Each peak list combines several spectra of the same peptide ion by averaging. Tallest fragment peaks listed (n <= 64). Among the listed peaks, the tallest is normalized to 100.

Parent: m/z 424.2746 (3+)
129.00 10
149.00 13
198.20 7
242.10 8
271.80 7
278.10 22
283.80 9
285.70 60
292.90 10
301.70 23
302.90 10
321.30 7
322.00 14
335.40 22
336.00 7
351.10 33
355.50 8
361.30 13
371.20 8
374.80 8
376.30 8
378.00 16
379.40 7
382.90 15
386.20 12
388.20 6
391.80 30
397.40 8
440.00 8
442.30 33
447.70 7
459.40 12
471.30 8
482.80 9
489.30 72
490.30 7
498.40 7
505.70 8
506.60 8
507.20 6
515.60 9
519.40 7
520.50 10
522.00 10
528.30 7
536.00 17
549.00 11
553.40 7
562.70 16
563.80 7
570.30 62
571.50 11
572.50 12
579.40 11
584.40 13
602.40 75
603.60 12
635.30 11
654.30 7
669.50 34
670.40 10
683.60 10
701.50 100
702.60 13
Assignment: KISIQVLQTLK, probability 0.99
PTMs: none
Calculated mass: 1269.8020 Da
Intensity explained: 59%
Organism: Schizosaccharomyces pombe
Matched peaks: 285.70 [b5^2]; 301.70 [y5^2]; 335.40 [b6^2]; 351.10 [y6^2]; 361.30 [y3]; 382.90 [b7-H2O^2]; 391.80 [b7^2]; 442.30 [b4]; 471.30 [y4-H2O]; 489.30 [y4]; 490.30 [y4 13C]; 515.60 [y9^2]; 570.30 [b5]; 602.40 [y5]; 603.60 [y5 13C]; 669.50 [b6]; 670.40 [b6 13C]; 701.50 [y6]; 702.60 [y6 13C]

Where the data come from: This sample is of Schizosaccharomyces pombe origin. Precursors were fragmented using CID. Low-resolution MS/MS; allow 0.5 m/z on fragment masses.